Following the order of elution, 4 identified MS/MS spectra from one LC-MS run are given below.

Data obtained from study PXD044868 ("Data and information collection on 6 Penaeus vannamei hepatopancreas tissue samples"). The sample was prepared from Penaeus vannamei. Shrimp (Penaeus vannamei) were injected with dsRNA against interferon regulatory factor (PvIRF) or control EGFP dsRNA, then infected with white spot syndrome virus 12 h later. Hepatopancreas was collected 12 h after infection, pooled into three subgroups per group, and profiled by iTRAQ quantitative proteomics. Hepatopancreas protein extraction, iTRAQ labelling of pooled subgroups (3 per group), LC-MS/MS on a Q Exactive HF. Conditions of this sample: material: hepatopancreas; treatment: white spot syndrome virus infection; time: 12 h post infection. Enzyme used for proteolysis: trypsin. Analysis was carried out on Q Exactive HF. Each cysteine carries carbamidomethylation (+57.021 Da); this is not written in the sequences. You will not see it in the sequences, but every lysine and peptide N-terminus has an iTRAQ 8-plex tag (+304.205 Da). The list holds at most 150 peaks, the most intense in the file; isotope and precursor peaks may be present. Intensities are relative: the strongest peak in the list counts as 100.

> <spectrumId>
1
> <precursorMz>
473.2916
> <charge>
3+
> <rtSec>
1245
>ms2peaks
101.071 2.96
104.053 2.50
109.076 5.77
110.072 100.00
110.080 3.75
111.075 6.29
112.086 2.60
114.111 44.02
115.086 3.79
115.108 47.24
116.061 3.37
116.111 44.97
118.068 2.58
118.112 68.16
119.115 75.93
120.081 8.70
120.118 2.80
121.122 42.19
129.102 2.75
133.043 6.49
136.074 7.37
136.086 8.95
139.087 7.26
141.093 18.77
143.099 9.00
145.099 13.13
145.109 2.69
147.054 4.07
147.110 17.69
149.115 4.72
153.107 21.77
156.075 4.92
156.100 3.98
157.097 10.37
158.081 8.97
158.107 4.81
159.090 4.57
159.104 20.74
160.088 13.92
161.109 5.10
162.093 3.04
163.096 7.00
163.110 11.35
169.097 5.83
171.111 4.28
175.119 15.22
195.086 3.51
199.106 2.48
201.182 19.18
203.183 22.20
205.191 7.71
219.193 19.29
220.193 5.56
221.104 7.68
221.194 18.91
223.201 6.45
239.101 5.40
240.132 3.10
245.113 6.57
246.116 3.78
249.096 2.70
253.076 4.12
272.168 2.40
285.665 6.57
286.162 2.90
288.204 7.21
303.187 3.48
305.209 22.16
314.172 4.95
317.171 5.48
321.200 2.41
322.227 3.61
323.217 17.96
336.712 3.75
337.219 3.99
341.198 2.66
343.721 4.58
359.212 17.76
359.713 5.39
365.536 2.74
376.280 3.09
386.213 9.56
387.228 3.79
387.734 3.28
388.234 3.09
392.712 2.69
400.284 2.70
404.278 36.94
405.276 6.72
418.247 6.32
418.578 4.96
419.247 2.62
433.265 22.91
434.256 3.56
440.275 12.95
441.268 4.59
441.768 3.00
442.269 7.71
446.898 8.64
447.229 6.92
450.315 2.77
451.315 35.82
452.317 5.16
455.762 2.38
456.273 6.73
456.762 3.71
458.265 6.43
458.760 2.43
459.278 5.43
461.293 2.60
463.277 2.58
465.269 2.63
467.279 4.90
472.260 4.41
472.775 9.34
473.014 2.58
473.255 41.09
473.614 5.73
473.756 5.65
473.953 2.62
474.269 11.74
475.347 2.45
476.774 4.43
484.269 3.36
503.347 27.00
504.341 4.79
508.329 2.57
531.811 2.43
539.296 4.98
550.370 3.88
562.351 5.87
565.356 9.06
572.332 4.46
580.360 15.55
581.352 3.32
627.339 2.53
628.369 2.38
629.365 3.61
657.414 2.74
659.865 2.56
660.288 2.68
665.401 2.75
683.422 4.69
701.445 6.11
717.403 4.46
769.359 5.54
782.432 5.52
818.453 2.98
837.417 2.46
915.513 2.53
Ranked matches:
* VVPTHEK	99%
Modifications: only the fixed ones
Peak annotations:
  451.315 y_1
  580.360 y_2
  359.212 y_3++
  818.453 y_4
  915.513 y_5
  458.265 y_5++
  404.278 b_1
  503.347 b_2
  701.445 b_4
  484.269 b_6++
  562.351 y_2-H2O
  376.280 a_1
  475.347 a_2
  467.279 prec-H2O+++
  110.072 imm H
  305.209 whole tag
  114.111 tag reporter
  115.108 tag reporter
  116.111 tag reporter
  118.112 tag reporter
  119.115 tag reporter
  120.118 tag reporter
  121.122 tag reporter
  111.075 imm H isotope
  359.713 y_3++ isotope
  452.317 y_1 isotope

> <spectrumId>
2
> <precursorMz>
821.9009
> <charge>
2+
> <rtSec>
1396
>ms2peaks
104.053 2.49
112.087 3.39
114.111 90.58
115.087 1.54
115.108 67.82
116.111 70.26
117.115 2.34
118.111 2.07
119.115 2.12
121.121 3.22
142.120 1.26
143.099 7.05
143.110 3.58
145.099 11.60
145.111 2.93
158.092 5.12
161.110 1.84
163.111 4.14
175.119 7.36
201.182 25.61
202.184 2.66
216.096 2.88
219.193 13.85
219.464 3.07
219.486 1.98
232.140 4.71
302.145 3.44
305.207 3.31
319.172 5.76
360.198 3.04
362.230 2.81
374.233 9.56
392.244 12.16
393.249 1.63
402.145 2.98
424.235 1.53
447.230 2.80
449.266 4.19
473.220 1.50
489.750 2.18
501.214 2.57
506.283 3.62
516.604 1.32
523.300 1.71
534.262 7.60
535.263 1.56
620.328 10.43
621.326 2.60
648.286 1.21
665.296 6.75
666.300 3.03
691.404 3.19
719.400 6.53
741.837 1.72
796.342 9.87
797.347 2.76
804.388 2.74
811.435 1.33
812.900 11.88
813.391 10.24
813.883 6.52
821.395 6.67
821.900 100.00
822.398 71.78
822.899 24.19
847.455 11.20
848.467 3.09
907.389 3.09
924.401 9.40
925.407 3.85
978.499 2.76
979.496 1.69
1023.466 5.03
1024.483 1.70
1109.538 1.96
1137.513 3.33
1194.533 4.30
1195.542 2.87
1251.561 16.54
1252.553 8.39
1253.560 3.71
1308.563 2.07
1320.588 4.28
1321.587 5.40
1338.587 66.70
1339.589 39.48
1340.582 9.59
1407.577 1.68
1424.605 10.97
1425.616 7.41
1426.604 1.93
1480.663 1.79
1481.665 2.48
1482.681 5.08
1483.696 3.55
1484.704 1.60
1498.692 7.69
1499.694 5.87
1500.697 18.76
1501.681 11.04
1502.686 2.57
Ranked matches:
* SGGNVQMMSQSGR	99%
Modifications: only the fixed ones
Peak annotations:
  175.119 y_1
  232.140 y_2
  319.172 y_3
  447.230 y_4
  534.262 y_5
  665.296 y_6
  796.342 y_7
  924.401 y_8
  1023.466 y_9
  1137.513 y_10
  1194.533 y_11
  1251.561 y_12
  392.244 b_1
  449.266 b_2
  506.283 b_3
  620.328 b_4
  719.400 b_5
  847.455 b_6
  978.499 b_7
  1109.538 b_8
  158.092 y_1-NH3
  302.145 y_3-NH3
  691.404 a_5
  812.900 prec-H2O++
  813.391 prec-NH3++
  821.900 prec++
  473.220 internal NVQM
  104.053 imm M
  112.087 imm R-NH3
  114.111 tag reporter
  115.108 tag reporter
  116.111 tag reporter
  117.115 tag reporter
  118.111 tag reporter
  119.115 tag reporter
  121.121 tag reporter
  393.249 b_1 isotope
  535.263 y_5 isotope
  621.326 b_4 isotope
  666.300 y_6 isotope
  797.347 y_7 isotope
  822.398 prec++ isotope
  822.899 prec++ 2nd isotope
  925.407 y_8 isotope
  979.496 b_7 isotope
  1195.542 y_11 isotope

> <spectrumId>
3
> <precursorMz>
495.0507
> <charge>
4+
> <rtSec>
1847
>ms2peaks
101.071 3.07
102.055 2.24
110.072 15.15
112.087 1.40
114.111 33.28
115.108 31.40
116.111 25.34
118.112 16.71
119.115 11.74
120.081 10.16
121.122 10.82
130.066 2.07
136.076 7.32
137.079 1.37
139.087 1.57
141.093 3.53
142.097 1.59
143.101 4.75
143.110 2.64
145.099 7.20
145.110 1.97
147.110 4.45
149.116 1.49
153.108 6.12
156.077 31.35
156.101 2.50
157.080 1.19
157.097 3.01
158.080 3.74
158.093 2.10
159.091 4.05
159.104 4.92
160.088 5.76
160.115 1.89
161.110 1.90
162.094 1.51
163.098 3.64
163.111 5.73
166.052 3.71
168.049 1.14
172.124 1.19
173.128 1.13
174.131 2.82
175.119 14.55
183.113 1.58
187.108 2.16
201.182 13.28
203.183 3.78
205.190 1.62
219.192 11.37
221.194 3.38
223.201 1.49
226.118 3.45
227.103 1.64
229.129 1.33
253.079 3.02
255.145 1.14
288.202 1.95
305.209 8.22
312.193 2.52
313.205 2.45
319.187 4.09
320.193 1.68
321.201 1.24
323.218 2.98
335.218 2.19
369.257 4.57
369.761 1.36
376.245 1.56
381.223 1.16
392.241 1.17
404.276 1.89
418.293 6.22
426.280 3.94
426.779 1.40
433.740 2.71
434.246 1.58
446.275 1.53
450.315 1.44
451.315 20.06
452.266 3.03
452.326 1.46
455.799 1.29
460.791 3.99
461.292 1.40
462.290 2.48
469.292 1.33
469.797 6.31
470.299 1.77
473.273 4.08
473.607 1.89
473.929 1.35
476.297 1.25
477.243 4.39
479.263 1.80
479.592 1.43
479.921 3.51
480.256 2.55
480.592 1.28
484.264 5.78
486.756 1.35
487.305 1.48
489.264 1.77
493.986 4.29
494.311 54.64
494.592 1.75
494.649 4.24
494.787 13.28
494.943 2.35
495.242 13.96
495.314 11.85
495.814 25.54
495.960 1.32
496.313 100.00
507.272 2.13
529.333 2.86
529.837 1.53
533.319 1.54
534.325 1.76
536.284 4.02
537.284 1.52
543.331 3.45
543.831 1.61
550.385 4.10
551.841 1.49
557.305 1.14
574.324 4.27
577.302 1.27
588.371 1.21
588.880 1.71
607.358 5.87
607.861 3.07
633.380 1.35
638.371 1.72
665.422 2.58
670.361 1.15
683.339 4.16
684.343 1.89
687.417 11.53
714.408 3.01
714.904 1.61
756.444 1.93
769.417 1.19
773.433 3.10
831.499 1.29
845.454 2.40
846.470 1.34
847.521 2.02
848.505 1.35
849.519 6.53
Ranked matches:
* KNSFQVDVK	99%
Modifications: only the fixed ones
Peak annotations:
  451.315 y_1
  550.385 y_2
  369.257 b_1++
  426.280 b_2++
  469.797 b_3++
  543.331 b_4++
  607.358 b_5++
  714.408 b_7++
  460.791 b_3-H2O++
  534.325 b_4-H2O++
  101.071 imm Q
  305.209 whole tag
  114.111 tag reporter
  115.108 tag reporter
  116.111 tag reporter
  118.112 tag reporter
  119.115 tag reporter
  121.122 tag reporter
  369.761 b_1++ isotope
  426.779 b_2++ isotope
  461.292 b_3-H2O++ isotope
  470.299 b_3++ isotope
  543.831 b_4++ isotope
  607.861 b_5++ isotope
  714.904 b_7++ isotope

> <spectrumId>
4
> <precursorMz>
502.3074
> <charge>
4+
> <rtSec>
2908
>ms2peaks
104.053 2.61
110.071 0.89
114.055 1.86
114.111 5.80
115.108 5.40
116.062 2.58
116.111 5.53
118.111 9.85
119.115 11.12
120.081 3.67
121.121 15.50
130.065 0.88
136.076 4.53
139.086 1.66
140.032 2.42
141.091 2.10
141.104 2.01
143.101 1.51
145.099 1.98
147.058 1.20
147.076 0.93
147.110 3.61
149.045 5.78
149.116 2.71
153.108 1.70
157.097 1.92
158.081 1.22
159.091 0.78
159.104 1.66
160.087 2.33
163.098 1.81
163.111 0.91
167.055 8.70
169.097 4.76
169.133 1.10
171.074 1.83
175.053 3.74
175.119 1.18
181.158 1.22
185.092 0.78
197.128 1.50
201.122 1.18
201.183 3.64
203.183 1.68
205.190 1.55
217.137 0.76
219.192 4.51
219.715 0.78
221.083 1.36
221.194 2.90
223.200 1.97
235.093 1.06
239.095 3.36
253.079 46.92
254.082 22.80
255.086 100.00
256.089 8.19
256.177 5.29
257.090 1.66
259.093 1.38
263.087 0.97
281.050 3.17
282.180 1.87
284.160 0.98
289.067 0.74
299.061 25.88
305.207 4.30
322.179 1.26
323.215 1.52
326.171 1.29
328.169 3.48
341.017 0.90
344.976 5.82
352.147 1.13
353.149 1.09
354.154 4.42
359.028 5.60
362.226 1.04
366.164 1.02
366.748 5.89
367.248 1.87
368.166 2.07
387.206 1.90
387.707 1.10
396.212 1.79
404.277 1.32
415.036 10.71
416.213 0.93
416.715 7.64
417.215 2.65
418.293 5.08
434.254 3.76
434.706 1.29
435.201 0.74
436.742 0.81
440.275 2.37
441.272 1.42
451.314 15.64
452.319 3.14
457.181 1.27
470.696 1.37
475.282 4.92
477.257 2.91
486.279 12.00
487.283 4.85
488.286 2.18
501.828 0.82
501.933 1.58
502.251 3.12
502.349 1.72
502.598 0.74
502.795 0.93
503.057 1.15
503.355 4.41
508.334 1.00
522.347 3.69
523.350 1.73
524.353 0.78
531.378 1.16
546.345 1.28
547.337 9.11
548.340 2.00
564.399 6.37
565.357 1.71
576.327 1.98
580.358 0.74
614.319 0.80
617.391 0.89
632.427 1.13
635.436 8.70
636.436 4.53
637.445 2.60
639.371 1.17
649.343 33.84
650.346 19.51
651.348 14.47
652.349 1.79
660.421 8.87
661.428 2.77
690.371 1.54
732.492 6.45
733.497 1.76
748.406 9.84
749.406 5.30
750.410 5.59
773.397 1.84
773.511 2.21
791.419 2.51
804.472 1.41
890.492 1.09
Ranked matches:
* GDVNTVISLAPALK	90%
Modifications: only the fixed ones
Peak annotations:
  451.314 y_1
  564.399 y_2
  635.436 y_3
  732.492 y_4
  366.748 y_4++
  362.226 b_1
  477.257 b_2
  576.327 b_3
  690.371 b_4
  791.419 b_5
  890.492 b_6
  773.397 b_5-H2O
  114.111 tag reporter
  115.108 tag reporter
  116.111 tag reporter
  118.111 tag reporter
  119.115 tag reporter
  121.121 tag reporter
  367.248 y_4++ isotope
  452.319 y_1 isotope
  636.436 y_3 isotope
  637.445 y_3 2nd isotope
  733.497 y_4 isotope